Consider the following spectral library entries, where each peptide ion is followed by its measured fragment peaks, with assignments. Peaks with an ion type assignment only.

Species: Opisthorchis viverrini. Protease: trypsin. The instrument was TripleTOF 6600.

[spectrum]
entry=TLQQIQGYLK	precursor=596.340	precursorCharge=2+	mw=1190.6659
m/e  abundance  Ion
136.074  421  immonium Y
147.111  316  y1+
187.139  999  a2+
215.140  421  b2+
260.192  202  y2+
343.203  212  b3+
471.253  316  b4+
480.273  896  y4+
489.278  474  y8++
584.332  278  b5+
587.833  174  p-NH3++
591.308  255  y5-NH3+
608.341  632  y5+
721.412  263  y6+
849.464  527  y7+
914.484  159  b8-H2O+
960.502  924  y8-NH3+
977.538  843  y8+
Certainty: near certain, 99%